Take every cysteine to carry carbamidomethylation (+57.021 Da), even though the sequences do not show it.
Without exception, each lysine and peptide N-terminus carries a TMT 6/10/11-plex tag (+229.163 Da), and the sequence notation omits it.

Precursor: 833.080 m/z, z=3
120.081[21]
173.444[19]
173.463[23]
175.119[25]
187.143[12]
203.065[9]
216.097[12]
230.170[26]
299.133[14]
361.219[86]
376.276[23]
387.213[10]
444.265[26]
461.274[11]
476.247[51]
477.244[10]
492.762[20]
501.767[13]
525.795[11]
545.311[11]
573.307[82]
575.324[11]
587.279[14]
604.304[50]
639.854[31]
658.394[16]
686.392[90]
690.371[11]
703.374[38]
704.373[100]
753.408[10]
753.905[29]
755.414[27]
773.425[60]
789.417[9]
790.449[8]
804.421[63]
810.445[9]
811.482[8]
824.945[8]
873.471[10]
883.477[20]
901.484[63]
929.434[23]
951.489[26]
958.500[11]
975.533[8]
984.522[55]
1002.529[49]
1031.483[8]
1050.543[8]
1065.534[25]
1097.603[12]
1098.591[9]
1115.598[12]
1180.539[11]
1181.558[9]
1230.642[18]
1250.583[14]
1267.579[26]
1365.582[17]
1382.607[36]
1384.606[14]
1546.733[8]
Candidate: VDEISQTIDSDNFTVQN[Deamidated]SVR [99%]
Observed mass: 2496.218 Da
Order taken from the database: V1-D2, S10-D11, S18-V19
Assigned peaks: 120.081 F immonium, 175.119 y1, 203.065 internal-DS, 216.097 internal-SQ, 230.170 intact tag, 361.219 y3, 444.265 b2, 476.247 y4, 545.311 a3, 573.307 b3, 587.279 y5-17, 604.304 y5, 658.394 a4, 686.392 b4, 703.374 y6, 755.414 b5-18, 773.425 b5, 804.421 y7, 883.477 b6-18, 901.484 b6, 951.489 y8, 984.522 b7-18, 1002.529 b7, 1065.534 y9, 1097.603 b8-18, 1098.591 b8-17, 1230.642 b9, 1267.579 y11, 1365.582 y12-17, 1382.607 y12, 1546.733 b12

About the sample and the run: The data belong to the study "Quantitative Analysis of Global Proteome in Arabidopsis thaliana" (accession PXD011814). Species sampled: Arabidopsis thaliana. Sample conditions: material: seedling. The digestion used trypsin. Instrument used: Q Exactive. Fragmentation used: HCD.